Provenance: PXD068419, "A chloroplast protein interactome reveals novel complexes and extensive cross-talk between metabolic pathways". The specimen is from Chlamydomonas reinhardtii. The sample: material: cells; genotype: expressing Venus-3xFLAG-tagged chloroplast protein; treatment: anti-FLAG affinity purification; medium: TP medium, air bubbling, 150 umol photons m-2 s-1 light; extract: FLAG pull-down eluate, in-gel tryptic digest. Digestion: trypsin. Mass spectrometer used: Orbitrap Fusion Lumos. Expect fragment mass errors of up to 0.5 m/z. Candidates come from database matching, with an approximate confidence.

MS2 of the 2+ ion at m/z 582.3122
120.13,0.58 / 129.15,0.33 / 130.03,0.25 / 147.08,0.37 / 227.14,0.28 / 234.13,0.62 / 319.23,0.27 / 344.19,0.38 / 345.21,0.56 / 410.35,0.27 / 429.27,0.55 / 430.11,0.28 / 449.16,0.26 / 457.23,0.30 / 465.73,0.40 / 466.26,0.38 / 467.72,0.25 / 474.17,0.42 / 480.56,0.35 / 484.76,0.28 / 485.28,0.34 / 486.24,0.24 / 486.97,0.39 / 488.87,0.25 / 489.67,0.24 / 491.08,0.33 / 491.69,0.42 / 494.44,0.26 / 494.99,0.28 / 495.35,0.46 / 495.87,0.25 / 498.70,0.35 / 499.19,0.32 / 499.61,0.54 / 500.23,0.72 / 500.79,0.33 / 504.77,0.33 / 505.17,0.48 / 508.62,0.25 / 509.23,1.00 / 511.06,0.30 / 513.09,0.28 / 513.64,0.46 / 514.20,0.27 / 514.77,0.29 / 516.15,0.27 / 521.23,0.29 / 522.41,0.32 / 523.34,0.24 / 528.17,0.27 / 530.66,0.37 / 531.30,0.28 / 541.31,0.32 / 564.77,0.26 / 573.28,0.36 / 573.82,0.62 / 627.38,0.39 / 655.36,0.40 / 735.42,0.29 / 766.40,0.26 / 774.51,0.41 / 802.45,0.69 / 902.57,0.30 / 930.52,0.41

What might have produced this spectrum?
RGSKPEFQSK
P(correct): 99%

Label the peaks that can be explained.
[(120.13, "imm. F"), (129.15, "a1"), (147.08, "y1"), (234.13, "y2"), (429.27, "b4"), (509.23, "y4"), (573.28, "parent-H2O 2+"), (655.36, "b6"), (735.42, "y6"), (802.45, "b7"), (930.52, "b8")]

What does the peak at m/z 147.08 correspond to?
That's y1 at m/z 147.08, in other words the last residue (K), charge 1+.

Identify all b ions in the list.
b4, b6, b7 and b8.